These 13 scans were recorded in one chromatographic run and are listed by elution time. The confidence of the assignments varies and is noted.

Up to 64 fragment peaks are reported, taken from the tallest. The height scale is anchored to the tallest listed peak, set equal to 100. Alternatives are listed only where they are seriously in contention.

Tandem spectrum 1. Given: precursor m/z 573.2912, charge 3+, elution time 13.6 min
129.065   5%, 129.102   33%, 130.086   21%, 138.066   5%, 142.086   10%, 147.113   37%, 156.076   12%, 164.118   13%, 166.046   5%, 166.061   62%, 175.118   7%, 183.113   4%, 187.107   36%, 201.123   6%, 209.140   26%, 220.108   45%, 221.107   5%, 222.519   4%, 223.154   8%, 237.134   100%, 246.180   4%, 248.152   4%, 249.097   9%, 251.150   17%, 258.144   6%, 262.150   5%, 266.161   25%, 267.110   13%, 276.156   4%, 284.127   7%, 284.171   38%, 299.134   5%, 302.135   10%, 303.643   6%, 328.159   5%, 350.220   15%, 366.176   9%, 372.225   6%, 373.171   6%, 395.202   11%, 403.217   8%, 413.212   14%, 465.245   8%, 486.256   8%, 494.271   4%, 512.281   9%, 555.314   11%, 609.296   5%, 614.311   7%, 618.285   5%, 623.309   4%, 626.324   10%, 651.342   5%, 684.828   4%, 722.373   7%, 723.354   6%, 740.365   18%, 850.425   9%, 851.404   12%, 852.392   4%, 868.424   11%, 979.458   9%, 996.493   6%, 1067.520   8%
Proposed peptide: VHLDK[Carboxymethyl]AQQNNVEHK
Match confidence: 75%
Peak labels: 147.113 y1, 284.171 y2, 413.212 y3, 512.281 y4, 626.324 y5, 740.365 y6, 868.424 y7, 996.493 y8, 1067.520 y9, 684.828 y11++, 237.134 b2, 350.220 b3, 465.245 b4, 651.342 b5, 722.373 b6, 129.102 y1-H2O, 130.086 y1-NH3, 266.161 y2-H2O, 395.202 y3-H2O, 494.271 y4-H2O, 609.296 y5-NH3, 851.404 y7-NH3, 979.458 y8-NH3, 209.140 a2, 223.154 int. HL-CO, 249.097 int. EH-H2O, 251.150 int. HL, 258.144 int. K[Carboxymethyl]A, 267.110 int. EH, 302.135 int. DK[Carboxymethyl], 328.159 int. AQQ, 366.176 int. HLD, 373.171 int. DK[Carboxymethyl]A, 486.256 int. LDK[Carboxymethyl]A

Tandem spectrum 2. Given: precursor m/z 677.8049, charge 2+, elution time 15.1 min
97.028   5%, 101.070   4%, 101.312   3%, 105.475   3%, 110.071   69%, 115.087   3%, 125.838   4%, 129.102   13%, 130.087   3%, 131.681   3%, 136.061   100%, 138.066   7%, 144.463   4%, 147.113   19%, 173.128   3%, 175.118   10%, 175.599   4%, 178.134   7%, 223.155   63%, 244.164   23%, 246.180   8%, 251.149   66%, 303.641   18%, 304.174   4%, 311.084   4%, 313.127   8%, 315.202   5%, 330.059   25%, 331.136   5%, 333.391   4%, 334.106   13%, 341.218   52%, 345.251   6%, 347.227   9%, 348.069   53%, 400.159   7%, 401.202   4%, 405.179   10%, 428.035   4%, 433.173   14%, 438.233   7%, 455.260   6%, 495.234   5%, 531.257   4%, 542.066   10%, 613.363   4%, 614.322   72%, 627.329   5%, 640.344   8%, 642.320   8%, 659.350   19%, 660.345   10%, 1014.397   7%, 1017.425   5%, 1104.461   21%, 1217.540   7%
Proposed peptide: HLSTC[Carbamidomethyl]DGQ[Deamidated]NPPK
Match confidence: 60%
Peak labels: 147.113 y1, 244.164 y2, 341.218 y3, 455.260 y4, 1017.425 y9, 1104.461 y10, 1217.540 y11, 251.149 b2, 1014.397 b9, 129.102 y1-H2O, 130.087 y1-NH3, 438.233 y4-NH3, 223.155 a2, 110.071 immonium H

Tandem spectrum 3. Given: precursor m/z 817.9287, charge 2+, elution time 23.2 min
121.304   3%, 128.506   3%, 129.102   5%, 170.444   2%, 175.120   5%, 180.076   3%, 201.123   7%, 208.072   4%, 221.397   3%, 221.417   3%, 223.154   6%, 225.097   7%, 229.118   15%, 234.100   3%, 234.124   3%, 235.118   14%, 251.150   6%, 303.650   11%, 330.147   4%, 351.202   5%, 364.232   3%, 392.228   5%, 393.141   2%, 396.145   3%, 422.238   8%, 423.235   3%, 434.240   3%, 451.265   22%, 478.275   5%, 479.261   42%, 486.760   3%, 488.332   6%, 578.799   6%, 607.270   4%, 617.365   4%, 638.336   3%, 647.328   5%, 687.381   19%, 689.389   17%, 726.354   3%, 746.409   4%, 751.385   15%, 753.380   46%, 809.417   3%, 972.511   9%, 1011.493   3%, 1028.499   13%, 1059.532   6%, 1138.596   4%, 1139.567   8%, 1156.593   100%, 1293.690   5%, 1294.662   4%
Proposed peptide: DLLHPSPEEEK[Carbamidomethyl]RK
Match confidence: 70%
Peak labels: 488.332 y3, 617.365 y4, 746.409 y5, 972.511 y7, 486.760 y7++, 1059.532 y8, 1156.593 y9, 578.799 y9++, 647.328 y10++, 229.118 b2, 479.261 b4, 129.102 y1-H2O, 1138.596 y9-H2O, 1139.567 y9-NH3, 201.123 a2, 451.265 a4, 809.417 prec-NH3++, 223.154 int. LH-CO, 235.118 int. HP, 251.150 int. LH, 364.232 int. LLH

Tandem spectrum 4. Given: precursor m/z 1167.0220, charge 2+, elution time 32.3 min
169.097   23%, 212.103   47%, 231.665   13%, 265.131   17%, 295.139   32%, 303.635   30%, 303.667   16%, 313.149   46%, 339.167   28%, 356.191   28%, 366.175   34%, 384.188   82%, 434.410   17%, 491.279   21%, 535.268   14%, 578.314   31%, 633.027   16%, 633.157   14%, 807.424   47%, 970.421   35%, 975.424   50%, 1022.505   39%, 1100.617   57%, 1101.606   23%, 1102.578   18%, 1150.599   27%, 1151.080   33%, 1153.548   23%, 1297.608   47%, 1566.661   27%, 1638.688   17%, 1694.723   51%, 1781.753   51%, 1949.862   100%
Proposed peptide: APNTPASGAN[Ammonia-loss]GDGSMSQTQSGSTVK
Match confidence: 40%
Peak labels: 491.279 y5, 578.314 y6, 807.424 y8, 1022.505 y10, 1153.548 y11, 1297.608 y13, 1566.661 y16, 1694.723 y18, 1781.753 y19, 1949.862 y21, 975.424 y21++, 169.097 b2, 384.188 b4, 265.131 b3-H2O, 366.175 b4-H2O, 356.191 a4, 212.103 int. PN, 295.139 int. PNT-H2O, 313.149 int. PNT

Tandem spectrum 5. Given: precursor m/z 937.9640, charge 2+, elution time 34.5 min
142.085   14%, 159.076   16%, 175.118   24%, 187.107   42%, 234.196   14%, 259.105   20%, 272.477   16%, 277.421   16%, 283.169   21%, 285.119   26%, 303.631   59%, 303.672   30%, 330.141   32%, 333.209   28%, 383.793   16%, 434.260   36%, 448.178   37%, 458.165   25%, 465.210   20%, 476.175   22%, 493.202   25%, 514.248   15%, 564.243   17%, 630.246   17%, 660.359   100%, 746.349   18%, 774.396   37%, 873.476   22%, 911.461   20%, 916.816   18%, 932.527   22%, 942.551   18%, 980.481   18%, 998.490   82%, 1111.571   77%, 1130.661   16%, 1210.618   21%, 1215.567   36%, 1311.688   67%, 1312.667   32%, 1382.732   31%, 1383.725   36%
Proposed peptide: ASGNYATVISHNPETK[Carboxymethyl]K
Match confidence: 55%
Lower-ranked matches: ASGNYATVISHNPETKK[Carboxymethyl] (15%)
The site of the modification is ambiguous.
Peak labels (top candidate): 333.209 y2, 434.260 y3, 660.359 y5, 774.396 y6, 911.461 y7, 998.490 y8, 1111.571 y9, 1311.688 y11, 1382.732 y12, 159.076 b2, 330.141 b4, 493.202 b5, 564.243 b6, 1215.567 b12, 980.481 y8-H2O, 476.175 b5-NH3, 746.349 b8-H2O, 465.210 a5, 259.105 int. SGN, 514.248 int. PETK[Carboxymethyl], 1383.725 y12 isotope

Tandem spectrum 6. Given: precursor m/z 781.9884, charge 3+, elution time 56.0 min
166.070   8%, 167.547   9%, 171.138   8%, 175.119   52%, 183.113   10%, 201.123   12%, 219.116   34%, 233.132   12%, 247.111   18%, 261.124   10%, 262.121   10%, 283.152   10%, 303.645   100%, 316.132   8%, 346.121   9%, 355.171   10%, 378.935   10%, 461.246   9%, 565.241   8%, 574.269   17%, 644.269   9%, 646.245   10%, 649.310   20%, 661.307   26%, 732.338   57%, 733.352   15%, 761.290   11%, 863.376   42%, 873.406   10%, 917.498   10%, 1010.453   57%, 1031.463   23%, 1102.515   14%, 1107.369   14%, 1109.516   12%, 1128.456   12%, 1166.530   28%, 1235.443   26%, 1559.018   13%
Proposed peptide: REC[Carbamidomethyl]P[Oxidation]SDEC[Carbamidomethyl]GAGVFMASHFDR
Match confidence: 70%
Peak labels: 175.119 y1, 574.269 y4, 661.307 y5, 732.338 y6, 863.376 y7, 1010.453 y8, 1109.516 y9, 1166.530 y10, 761.290 b6, 1107.369 b9, 1235.443 b11, 644.269 y5-NH3

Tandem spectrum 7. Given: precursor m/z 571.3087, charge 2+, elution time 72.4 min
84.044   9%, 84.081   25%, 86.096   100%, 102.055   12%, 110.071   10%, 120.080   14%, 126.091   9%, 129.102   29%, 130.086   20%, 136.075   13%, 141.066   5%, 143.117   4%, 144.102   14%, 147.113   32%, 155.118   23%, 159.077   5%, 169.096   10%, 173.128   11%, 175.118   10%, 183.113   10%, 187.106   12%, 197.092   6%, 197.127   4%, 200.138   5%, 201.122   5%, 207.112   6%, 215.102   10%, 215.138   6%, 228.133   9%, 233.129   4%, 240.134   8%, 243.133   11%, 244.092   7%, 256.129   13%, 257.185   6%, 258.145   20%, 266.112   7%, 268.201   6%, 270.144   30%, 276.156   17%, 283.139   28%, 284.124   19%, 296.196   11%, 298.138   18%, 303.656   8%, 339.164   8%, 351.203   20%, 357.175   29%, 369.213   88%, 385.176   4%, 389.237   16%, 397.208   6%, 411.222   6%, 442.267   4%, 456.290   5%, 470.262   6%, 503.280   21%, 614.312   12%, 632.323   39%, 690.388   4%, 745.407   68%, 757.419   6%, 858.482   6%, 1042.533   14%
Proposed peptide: VD[Dehydrated]SLLENLEK
Match confidence: 65%
Lower-ranked matches: VDS[Dehydrated]LLENLEK (25%)
The site of the modification is ambiguous.
Peak labels (top candidate): 147.113 y1, 276.156 y2, 389.237 y3, 503.280 y4, 632.323 y5, 745.407 y6, 858.482 y7, 1042.533 y9, 197.092 b2, 284.124 b3, 397.208 b4, 129.102 y1-H2O, 130.086 y1-NH3, 258.145 y2-H2O, 614.312 y5-H2O, 266.112 b3-H2O, 169.096 a2, 256.129 a3, 369.213 a4, 173.128 int. SL-CO, 183.113 int. SL-H2O, 200.138 int. NL-CO, 201.122 int. SL, 215.138 int. LE-CO, 228.133 int. NL, 243.133 int. LE, 244.092 int. EN, 298.138 int. D[Dehydrated]SL, 339.164 int. LEN-H2O, 357.175 int. LEN, 411.222 int. D[Dehydrated]SLL, 470.262 int. LLEN, 84.044 immonium E-H2O, 84.081 immonium K-NH3, 86.096 immonium L/I, 102.055 immonium E

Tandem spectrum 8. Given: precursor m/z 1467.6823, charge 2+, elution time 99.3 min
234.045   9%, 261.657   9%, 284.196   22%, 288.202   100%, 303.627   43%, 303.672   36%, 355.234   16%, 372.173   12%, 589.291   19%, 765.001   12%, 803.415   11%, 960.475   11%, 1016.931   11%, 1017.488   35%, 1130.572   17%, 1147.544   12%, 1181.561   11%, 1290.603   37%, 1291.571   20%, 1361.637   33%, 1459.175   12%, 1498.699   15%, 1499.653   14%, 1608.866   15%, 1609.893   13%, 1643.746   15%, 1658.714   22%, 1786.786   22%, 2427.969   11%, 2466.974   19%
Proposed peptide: GLLALGDYMNVQC[Carbamidomethyl]HAC[Carbamidomethyl]IGGTNVGEDIR via the M+1 peak
Match confidence: 98%
Modifications: carbamidomethylation on C13 and carbamidomethylation on C16
Elemental formula: C122H197N37O41S3
Calculated mass: 2932.3630 Da
Bond coverage: 13 of 26
Taxon: Homo sapiens
Peak labels: 288.202 y2, 589.291 y5, 960.475 y9, 1017.488 y10, 1130.572 y11, 1290.603 y12, 1361.637 y13, 1498.699 y14, 1658.714 y15, 1786.786 y16, 284.196 b3, 355.234 b4, 803.415 b8, 1643.746 b15

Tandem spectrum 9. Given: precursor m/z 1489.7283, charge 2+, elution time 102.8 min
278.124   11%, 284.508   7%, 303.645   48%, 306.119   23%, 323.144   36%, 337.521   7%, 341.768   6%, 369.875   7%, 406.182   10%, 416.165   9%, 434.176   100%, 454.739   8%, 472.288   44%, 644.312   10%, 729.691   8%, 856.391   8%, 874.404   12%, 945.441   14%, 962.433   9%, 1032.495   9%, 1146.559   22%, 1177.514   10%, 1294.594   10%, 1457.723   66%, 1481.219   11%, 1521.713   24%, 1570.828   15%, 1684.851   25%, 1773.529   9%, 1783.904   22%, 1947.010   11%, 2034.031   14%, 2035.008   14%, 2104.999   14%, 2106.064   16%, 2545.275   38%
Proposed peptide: AD[Dehydrated]HQPLTEASYVNLPTIALC[Carbamidomethyl]NTDSPLR
Match confidence: 85%
Modifications: dehydration on D2 and carbamidomethylation on C20
Elemental formula: C129H204N36O43S
Calculated mass: 2977.4604 Da
Bond coverage: 13 of 26
Peak labels: 472.288 y4, 962.433 y8, 1146.559 y10, 1457.723 y13, 1570.828 y14, 1684.851 y15, 1783.904 y16, 1947.010 y17, 2034.031 y18, 2545.275 y23, 306.119 b3, 434.176 b4, 644.312 b6, 874.404 b8, 945.441 b9, 1032.495 b10, 1294.594 b12, 1521.713 b14, 416.165 b4-H2O, 856.391 b8-H2O, 1177.514 b11-H2O, 278.124 a3, 406.182 a4, 1481.219 prec-NH3++

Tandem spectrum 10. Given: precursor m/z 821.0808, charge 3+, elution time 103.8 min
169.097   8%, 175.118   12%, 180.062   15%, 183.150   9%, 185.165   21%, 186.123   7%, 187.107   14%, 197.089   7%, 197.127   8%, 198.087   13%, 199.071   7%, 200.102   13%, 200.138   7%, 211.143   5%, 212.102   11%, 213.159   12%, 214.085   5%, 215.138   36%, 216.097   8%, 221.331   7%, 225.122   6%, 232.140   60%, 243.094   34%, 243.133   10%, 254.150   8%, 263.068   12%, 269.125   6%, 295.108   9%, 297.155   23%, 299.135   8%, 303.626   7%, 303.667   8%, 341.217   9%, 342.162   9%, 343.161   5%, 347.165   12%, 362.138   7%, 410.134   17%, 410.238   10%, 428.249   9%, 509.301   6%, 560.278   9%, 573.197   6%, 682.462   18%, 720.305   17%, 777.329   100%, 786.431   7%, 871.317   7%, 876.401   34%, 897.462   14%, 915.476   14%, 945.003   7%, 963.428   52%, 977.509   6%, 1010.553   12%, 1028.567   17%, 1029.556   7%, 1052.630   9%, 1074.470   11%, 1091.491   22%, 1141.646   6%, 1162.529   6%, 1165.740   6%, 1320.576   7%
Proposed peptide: ELSGTIK[Carbamidomethyl]EILGTAQSVGC[Carbamidomethyl]NVDGR
Match confidence: 70%
Peak labels: 175.118 y1, 232.140 y2, 347.165 y3, 560.278 y5, 720.305 y6, 777.329 y7, 876.401 y8, 963.428 y9, 1091.491 y10, 1162.529 y11, 1320.576 y13, 243.133 b2, 786.431 b7, 915.476 b8, 1028.567 b9, 1141.646 b10, 1074.470 y10-NH3, 225.122 b2-H2O, 897.462 b8-H2O, 1010.553 b9-H2O, 215.138 a2, 169.097 int. SV-H2O, 187.107 int. SV, 198.087 int. QS-H2O, 200.102 int. AQ, 216.097 int. QS, 410.238 int. IK[Carbamidomethyl]E-H2O, 428.249 int. IK[Carbamidomethyl]E

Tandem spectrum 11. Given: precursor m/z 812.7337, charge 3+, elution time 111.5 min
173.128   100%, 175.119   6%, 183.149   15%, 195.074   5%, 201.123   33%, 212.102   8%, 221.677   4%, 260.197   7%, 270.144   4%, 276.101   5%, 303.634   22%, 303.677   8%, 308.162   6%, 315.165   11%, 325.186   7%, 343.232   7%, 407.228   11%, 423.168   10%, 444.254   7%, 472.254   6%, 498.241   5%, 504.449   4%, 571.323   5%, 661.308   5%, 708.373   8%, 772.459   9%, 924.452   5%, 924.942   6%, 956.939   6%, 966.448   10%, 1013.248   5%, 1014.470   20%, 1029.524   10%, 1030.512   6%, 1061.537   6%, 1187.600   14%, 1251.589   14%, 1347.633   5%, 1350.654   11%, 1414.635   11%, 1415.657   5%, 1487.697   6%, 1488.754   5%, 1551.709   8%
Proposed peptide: SINPLGGFVHYGEVTN[Ammonia-loss]DFVM[Oxidation]LK
Match confidence: 35%
Peak labels: 260.197 y2, 407.228 y3, 966.448 y8, 1251.589 y11, 1414.635 y12, 1551.709 y13, 201.123 b2, 315.165 b3, 343.232 y3-CH4SO, 1350.654 y12-CH4SO, 956.939 b18-H2O++, 173.128 a2, 212.102 int. NP, 325.186 int. INP, 472.254 int. PLGGF, 571.323 int. PLGGFV

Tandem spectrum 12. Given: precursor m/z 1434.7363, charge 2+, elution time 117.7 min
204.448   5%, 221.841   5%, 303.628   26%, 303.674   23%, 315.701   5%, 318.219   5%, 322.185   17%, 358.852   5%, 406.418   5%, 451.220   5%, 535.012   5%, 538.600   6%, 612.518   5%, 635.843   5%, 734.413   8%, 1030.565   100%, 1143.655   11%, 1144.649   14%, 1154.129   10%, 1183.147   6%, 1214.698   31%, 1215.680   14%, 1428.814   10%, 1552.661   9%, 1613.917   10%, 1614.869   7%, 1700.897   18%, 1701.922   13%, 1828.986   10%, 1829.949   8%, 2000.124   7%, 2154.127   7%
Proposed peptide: GGGGFGAGPGPGGLQSGQTIALPAQGLIEFR via the M+1 peak
Match confidence: 75%
Lower-ranked matches: GGGGFGAGPGPGGLQSGQ[Deamidated]TIALPAQGLIEFR (10%)
Deamidation and a 13C precursor both add about 1 Da.
Taxon: Homo sapiens
Peak labels (top candidate): 322.185 y2, 734.413 y6, 1030.565 y9, 1143.655 y10, 1214.698 y11, 1428.814 y13, 1613.917 y15, 1828.986 y17, 1154.129 y23++, 1144.649 y10 isotope

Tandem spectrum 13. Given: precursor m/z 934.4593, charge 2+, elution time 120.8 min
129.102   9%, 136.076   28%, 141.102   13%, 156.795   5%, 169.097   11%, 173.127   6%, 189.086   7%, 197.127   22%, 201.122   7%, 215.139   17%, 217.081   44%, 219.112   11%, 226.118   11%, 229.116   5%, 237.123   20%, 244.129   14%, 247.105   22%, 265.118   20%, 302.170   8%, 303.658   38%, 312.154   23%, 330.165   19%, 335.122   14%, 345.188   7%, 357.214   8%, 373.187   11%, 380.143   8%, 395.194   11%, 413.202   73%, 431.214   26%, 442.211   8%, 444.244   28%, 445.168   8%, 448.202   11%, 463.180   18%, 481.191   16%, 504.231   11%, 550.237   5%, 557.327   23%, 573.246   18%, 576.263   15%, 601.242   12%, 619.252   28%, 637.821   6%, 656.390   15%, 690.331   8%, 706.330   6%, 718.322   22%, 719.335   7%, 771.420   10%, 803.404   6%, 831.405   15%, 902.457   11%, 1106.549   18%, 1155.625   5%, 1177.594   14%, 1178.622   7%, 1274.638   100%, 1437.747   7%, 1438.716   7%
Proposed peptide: TDITYPAGFMDVISID[Dehydrated]K
Match confidence: 90%
Modifications: dehydration on D16
Elemental formula: C85H130N18O27S
Calculated mass: 1866.9074 Da
Bond coverage: 13 of 16
Taxon: Homo sapiens
Peak labels: 244.129 y2, 357.214 y3, 444.244 y4, 557.327 y5, 656.390 y6, 771.420 y7, 902.457 y8, 1106.549 y10, 1177.594 y11, 1274.638 y12, 637.821 y12++, 217.081 b2, 330.165 b3, 431.214 b4, 129.102 y1-H2O, 226.118 y2-H2O, 312.154 b3-H2O, 413.202 b4-H2O, 576.263 b5-H2O, 189.086 a2, 302.170 a3, 141.102 int. PA-CO, 169.097 int. PA, 173.127 int. IS-CO, 197.127 int. IT-H2O, 201.122 int. IS, 215.139 int. IT, 229.116 int. DI, 237.123 int. TY-CO, 247.105 int. TY-H2O, 265.118 int. TY, 373.187 int. PAGF, 619.252 int. PAGFMD, 136.076 immonium Y

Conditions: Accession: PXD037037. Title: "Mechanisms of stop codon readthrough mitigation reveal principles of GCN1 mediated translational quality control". The study's record names Caenorhabditis elegans and Homo sapiens. Digestion enzyme: trypsin. Data were collected with HCD fragmentation on Q Exactive HF.